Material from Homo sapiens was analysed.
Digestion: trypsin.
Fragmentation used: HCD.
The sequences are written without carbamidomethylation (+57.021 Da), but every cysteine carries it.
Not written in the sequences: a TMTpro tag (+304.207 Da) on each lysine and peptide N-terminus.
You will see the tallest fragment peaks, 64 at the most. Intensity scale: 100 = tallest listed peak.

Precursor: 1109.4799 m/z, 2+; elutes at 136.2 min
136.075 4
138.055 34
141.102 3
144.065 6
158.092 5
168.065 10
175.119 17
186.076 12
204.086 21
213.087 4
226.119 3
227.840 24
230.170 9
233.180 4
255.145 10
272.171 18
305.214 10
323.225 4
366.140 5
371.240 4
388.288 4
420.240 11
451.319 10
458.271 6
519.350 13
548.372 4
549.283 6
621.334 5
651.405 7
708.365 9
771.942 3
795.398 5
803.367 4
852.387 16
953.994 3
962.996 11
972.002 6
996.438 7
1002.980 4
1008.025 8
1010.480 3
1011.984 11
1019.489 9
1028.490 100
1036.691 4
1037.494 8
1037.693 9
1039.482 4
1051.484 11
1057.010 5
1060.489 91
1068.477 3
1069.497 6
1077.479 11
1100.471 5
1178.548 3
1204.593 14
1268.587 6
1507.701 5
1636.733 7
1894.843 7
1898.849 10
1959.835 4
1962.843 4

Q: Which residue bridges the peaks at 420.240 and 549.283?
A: Subtraction gives 129.043, which matches the residue mass of glutamate (E) (129.043).

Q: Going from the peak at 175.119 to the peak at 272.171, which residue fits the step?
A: Here the gap is 97.052, a match for proline (P) with its residue mass of 97.053.

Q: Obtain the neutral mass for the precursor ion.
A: Take the m/z, subtract 1.00728, multiply what remains by 2, and you get 2216.945 Da.

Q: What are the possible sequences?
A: {"DESTDSGLS(ph)M(ox)SSYSVPR": "90%", "DESTDS(ph)GLSM(ox)SSYSVPR": "5%"}

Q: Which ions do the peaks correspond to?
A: immonium Y (136.075), y1-NH3 (158.092), y1 (175.119), y2-NH3 (255.145), y2 (272.171), whole tag (305.214), y3 (371.240), b1 (420.240), y4 (458.271), b2 (549.283), y5 (621.334), y6 (708.365), y7 (795.398), b5 (852.387), b7 (996.438), parent-H3PO4++ (1060.489), parent-CH4SO++ (1077.479), parent-H2O++ (1100.471), b9-H3PO4 (1178.548), y12-H3PO4 (1268.587)

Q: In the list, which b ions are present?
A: b1, b2, b5 and b7.